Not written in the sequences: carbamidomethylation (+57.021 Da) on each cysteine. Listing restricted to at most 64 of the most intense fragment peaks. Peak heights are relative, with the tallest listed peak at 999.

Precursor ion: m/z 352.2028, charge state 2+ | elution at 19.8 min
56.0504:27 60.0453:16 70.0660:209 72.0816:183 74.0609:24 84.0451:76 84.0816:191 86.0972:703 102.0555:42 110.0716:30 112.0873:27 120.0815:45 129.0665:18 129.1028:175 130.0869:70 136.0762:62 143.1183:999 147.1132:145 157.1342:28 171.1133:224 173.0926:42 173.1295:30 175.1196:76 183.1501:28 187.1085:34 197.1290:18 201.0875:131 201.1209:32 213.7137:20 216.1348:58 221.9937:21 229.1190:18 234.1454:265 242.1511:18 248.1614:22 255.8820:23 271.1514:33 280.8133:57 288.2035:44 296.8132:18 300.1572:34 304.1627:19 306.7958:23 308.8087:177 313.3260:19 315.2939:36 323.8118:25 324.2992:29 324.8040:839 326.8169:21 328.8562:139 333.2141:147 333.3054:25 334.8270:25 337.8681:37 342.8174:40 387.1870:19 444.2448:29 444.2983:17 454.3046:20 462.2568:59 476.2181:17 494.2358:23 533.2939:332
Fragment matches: [(147.11, "y1"), (234.15, "y2"), (333.21, "y3"), (462.26, "y4"), (533.29, "y5"), (171.11, "b2"), (242.15, "b3"), (129.10, "y1-18"), (130.09, "y1-17"), (216.13, "y2-18"), (444.24, "y4-18"), (143.12, "a2"), (173.09, "int AE-28"), (187.11, "int VS"), (201.09, "int AE"), (229.12, "int EV"), (300.16, "int AEV"), (387.19, "int AEVS"), (60.05, "imm(S)"), (72.08, "imm(V)"), (84.05, "imm(E-18)"), (84.08, "imm(K-17)"), (86.10, "imm(L/I)"), (102.06, "imm(E)")]
Call: GLAEVSK [very likely, 95%]
Chemical formula: C30H54N8O11
Calculated mass: 702.3912 Da
Precursor error: -0.2 ppm
Intensity explained: 62%
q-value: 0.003
Source protein: Retinoid-inducible serine carboxypeptidase (SCPEP1, Q9HB40)
Neutral mass: 702.391 Da
Stretches of unproven order: G1-L2

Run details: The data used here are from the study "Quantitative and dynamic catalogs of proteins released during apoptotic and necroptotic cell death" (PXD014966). Sampled organism(s): Homo sapiens. Urea denaturation and sonication, DTT reduction, iodoacetamide alkylation, LysC/trypsin overnight digestion, C18 StageTip cleanup; label-free LC-MS/MS on Orbitrap instruments. Experimental condition: time: 3 h; method: label-free. Digested with trypsin. Peptides were fragmented with HCD.